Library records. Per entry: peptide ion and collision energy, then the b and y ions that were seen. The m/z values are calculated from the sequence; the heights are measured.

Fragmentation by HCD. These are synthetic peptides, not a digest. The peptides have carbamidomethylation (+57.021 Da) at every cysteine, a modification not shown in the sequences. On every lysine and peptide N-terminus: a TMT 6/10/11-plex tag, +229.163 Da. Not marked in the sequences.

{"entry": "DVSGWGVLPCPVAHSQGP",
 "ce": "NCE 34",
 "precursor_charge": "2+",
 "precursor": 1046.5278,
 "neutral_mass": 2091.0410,
 "ions": [[173.09,4,"y2"],[301.15,6,"y3"],[345.20,24,"b1"],[388.18,4,"y4"],[444.27,13,"b2"],[525.24,30,"y5"],[531.30,9,"b3"],[588.32,12,"b4"],[596.28,13,"y6"],[774.40,15,"b5"],[792.40,11,"y8"],[831.42,34,"b6"],[852.94,12,"b14^2+"],[896.46,8,"b15^2+"],[930.49,59,"b7"],[960.49,8,"b16^2+"],[989.00,9,"b17^2+"],[1043.57,100,"b8"],[1049.48,11,"y10"],[1300.66,14,"b10"],[1496.78,6,"b12"],[1567.81,5,"b13"]]}

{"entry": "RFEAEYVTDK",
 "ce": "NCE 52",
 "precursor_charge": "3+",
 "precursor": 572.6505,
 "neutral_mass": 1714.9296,
 "ions": [[193.64,24,"b1^2+"],[267.17,5,"b2^2+"],[331.69,72,"b3^2+"],[367.21,15,"b4^2+"],[376.28,100,"y1"],[386.27,29,"b1"],[431.73,43,"b5^2+"],[491.30,39,"y2"],[513.27,7,"b6^2+"],[533.34,4,"b2"],[592.35,38,"y3"],[662.38,35,"b3"],[691.42,9,"y4"],[733.42,18,"b4"],[862.46,28,"b5"],[1025.53,3,"b6"]]}

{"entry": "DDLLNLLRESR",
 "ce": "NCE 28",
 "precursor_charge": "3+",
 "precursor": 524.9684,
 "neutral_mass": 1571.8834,
 "ions": [[175.12,8,"y1"],[262.15,100,"y2"],[274.15,1,"y4^2+"],[330.69,1,"y5^2+"],[345.20,6,"b1"],[387.24,1,"y6^2+"],[391.19,3,"y3"],[444.26,2,"y7^2+"],[460.22,26,"b2"],[500.80,1,"y8^2+"],[557.34,65,"y9^2+"],[573.31,17,"b3"],[591.86,7,"b8^2+"],[614.85,8,"y10^2+"],[656.38,99,"b9^2+"],[686.39,9,"b4"],[699.89,9,"b10^2+"],[800.44,7,"b5"],[913.52,2,"b6"]]}

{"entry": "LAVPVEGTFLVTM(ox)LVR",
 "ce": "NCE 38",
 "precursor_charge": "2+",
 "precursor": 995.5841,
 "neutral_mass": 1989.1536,
 "ions": [[175.12,9,"y1"],[274.19,1,"y2"],[343.25,34,"b1"],[387.27,2,"y3"],[414.29,100,"b2"],[513.36,60,"b3"],[709.48,3,"b5"],[838.52,2,"b6"],[996.59,1,"b8"],[1143.66,1,"b9"],[1477.81,3,"y13"]]}

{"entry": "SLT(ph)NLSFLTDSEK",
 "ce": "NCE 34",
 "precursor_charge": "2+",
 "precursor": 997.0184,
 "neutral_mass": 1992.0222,
 "ions": [[317.20,42,"b1"],[376.28,81,"y1"],[430.29,35,"b2"],[505.32,12,"y2"],[592.35,100,"y3"],[707.38,21,"y4"],[808.42,33,"y5"],[838.43,11,"b5"],[921.51,30,"y6"],[1068.58,27,"y7"],[1155.61,42,"y8"],[1268.69,21,"y9"],[1382.74,31,"y10"]]}

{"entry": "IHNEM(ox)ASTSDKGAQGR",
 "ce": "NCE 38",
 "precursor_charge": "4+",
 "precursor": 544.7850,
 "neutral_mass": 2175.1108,
 "ions": [[175.12,7,"y1"],[240.66,28,"b2^2+"],[297.68,68,"b3^2+"],[343.25,31,"b1"],[360.20,2,"y3"],[362.20,81,"b4^2+"],[423.26,53,"y6^2+"],[431.24,3,"y4"],[435.72,38,"b5^2+"],[471.24,7,"b6^2+"],[480.31,57,"b2"],[480.77,16,"y7^2+"],[488.26,7,"y5"],[524.29,48,"y8^2+"],[574.81,56,"y9^2+"],[594.36,10,"b3"],[618.33,100,"y10^2+"],[653.85,91,"y11^2+"],[723.40,9,"b4"],[727.37,12,"y12^2+"],[791.89,3,"y13^2+"]]}

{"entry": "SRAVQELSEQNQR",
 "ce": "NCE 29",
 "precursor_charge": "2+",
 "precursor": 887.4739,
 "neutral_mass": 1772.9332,
 "ions": [[175.12,84,"y1"],[303.18,17,"y2"],[417.22,9,"y3"],[473.30,39,"b2"],[544.34,10,"b3"],[545.28,100,"y4"],[615.34,6,"b9^2+"],[643.41,8,"b4"],[674.32,5,"y5"],[679.37,13,"b10^2+"],[729.38,9,"y12^2+"],[736.39,14,"b11^2+"],[761.35,11,"y6"],[771.47,8,"b5"],[800.42,40,"b12^2+"],[874.44,52,"y7"],[900.51,57,"b6"],[1013.59,6,"b7"],[1131.54,8,"y9"],[1229.67,37,"b9"],[1301.64,17,"y11"],[1599.83,9,"b12"]]}

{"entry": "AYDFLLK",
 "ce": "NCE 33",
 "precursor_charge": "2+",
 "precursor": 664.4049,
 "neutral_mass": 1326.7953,
 "ions": [[301.21,40,"b1"],[376.28,51,"y1"],[464.27,16,"b2"],[489.36,30,"y2"],[579.30,100,"b3"],[602.44,19,"y3"],[726.37,22,"b4"],[749.51,69,"y4"],[839.45,27,"b5"],[864.54,15,"y5"],[952.53,17,"b6"],[1027.60,20,"y6"]]}

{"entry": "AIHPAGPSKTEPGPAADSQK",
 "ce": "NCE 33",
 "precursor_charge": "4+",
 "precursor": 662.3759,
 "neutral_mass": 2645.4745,
 "ions": [[252.67,4,"y2^2+"],[276.18,27,"b3^2+"],[296.19,8,"y3^2+"],[301.21,7,"b1"],[324.71,16,"b4^2+"],[353.70,2,"y4^2+"],[360.22,50,"b5^2+"],[376.28,43,"y1"],[388.73,28,"b6^2+"],[414.29,35,"b2"],[439.94,6,"b9^3+"],[473.26,26,"y7^2+"],[473.62,6,"b10^3+"],[480.78,2,"b8^2+"],[501.77,4,"y8^2+"],[504.33,26,"y2"],[516.64,55,"b11^3+"],[548.99,9,"b12^3+"],[550.30,44,"y9^2+"],[551.35,100,"b3"],[567.99,31,"b13^3+"],[591.37,44,"y3"],[600.35,10,"b14^3+"],[624.02,34,"b15^3+"],[624.35,46,"y14^3+"],[643.35,3,"y15^3+"],[647.70,13,"b16^3+"],[659.41,4,"b9^2+"],[686.05,17,"b17^3+"],[699.38,24,"y17^3+"],[706.39,32,"y4"],[709.93,3,"b10^2+"],[715.06,4,"b18^3+"],[719.44,4,"b5"],[774.45,36,"b11^2+"],[776.46,5,"b6"],[777.43,21,"y5"],[843.97,1,"y12^2+"],[848.47,7,"y6"],[851.49,14,"b13^2+"],[887.49,1,"y13^2+"],[935.53,4,"b15^2+"],[936.02,12,"y14^2+"],[945.52,4,"y7"],[964.53,17,"y15^2+"],[971.05,3,"b16^2+"],[1000.05,3,"y16^2+"],[1002.54,4,"y8"],[1028.57,2,"b17^2+"],[1048.57,2,"y17^2+"],[1099.59,9,"y9"]]}

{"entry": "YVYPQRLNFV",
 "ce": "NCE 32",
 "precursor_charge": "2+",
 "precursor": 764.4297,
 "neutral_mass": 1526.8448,
 "ions": [[265.15,11,"y2"],[379.20,2,"y3"],[393.23,79,"b1"],[492.30,72,"b2"],[518.79,26,"b6^2+"],[575.33,8,"b7^2+"],[632.36,25,"b8^2+"],[648.38,5,"y5"],[655.37,100,"b3"],[705.89,23,"b9^2+"],[776.44,3,"y6"],[873.49,48,"y7"],[880.48,10,"b5"],[1036.56,40,"y8"],[1135.63,33,"y9"]]}

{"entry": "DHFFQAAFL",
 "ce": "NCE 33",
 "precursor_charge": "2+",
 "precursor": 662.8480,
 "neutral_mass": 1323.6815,
 "ions": [[279.17,13,"y2"],[345.20,2,"b1"],[388.70,10,"b4^2+"],[452.73,92,"b5^2+"],[482.26,11,"b2"],[488.25,100,"b6^2+"],[523.77,25,"b7^2+"],[629.32,11,"b3"],[776.39,12,"b4"],[904.45,5,"b5"],[975.49,6,"b6"],[1046.53,7,"b7"]]}

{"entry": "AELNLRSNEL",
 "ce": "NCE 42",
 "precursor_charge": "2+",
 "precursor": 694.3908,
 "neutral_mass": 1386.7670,
 "ions": [[132.10,7,"y1"],[261.14,2,"y2"],[301.21,42,"b1"],[375.19,1,"y3"],[430.25,78,"b2"],[463.78,24,"b6^2+"],[507.30,3,"b7^2+"],[543.33,49,"b3"],[564.32,8,"b8^2+"],[618.32,12,"y5"],[628.84,12,"b9^2+"],[657.38,100,"b4"],[731.40,8,"y6"],[770.46,24,"b5"],[845.45,15,"y7"],[958.53,17,"y8"],[1013.59,2,"b7"],[1087.57,11,"y9"]]}

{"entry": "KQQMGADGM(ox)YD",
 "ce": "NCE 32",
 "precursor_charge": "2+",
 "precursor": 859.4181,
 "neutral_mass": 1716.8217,
 "ions": [[297.11,6,"y2"],[444.14,1,"y3"],[516.31,6,"b5^2+"],[551.83,8,"b6^2+"],[587.43,5,"b1"],[609.34,100,"b7^2+"],[637.85,33,"b8^2+"],[711.37,24,"b9^2+"],[715.49,4,"b2"],[792.90,7,"b10^2+"],[843.55,5,"b3"],[974.59,4,"b4"],[1031.61,3,"b5"],[1102.64,3,"b6"],[1217.67,4,"b7"],[1274.69,2,"b8"]]}